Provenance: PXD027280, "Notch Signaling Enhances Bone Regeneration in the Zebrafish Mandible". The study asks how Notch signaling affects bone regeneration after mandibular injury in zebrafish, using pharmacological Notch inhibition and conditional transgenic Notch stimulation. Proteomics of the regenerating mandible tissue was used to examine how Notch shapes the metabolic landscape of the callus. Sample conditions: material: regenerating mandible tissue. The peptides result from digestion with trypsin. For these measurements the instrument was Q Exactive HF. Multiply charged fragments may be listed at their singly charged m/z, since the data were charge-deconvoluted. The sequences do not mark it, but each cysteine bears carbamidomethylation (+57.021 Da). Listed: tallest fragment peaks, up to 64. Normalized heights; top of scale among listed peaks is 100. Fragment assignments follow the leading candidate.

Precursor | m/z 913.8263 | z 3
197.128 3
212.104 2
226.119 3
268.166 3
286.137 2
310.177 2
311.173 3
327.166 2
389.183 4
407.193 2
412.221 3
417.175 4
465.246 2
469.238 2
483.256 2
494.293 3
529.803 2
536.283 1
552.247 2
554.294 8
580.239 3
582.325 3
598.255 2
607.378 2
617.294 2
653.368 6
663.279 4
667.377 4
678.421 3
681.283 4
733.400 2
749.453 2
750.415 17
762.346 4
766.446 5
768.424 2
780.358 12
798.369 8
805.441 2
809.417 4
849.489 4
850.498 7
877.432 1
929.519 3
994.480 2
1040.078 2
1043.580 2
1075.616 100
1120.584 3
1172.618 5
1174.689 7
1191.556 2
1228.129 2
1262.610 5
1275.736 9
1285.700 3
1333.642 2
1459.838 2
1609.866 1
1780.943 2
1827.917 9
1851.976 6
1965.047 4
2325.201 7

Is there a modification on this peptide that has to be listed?
No modification to report.

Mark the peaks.
310.177 is y2 +YK, 494.293 is y4 +AL, 607.378 is y5 +L, 678.421 is y6 +A, 749.453 is y7 +A, 850.498 is y8 +T, 1075.616 is y10 +PQ, 1174.689 is y11 +V, 1275.736 is y12 +T, 1459.838 is y14 +AL, 598.255 is b5, 798.369 is b7 +TV, 994.480 is b9 +PV, 529.803 is y10-NH3^2+, 417.175 is b4-H2O, 580.239 is b5-H2O, 681.283 is b6-H2O, 780.358 is b7-H2O, 1191.556 is b11-H2O, 1262.610 is b12-H2O, 1333.642 is b13-H2O, 197.128 is int VP, 226.119 is int PQ, 311.173 is int PVN, 327.166 is int PQT, 412.221 is int PVNT, 469.238 is int PQTAA, 483.256 is int PVNTA, 554.294 is int PVNTAA, 582.325 is int PQTAAL

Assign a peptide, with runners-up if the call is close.
ETGFYTVPVNTAALTVPQTAALALYK
Confidence: almost certain

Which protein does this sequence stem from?
Uncharacterized protein si:ch211-183d21.1 (si:ch211-183d21.1, A0AC58ISJ4), residues 267 to 292.

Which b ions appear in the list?
b5, b7 and b9.

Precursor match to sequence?
Error in ppm: +1.5 (calculated m/z 913.8250).

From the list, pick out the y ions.
y2, y4, y5, y6, y7, y8, y10, y11, y12 and y14.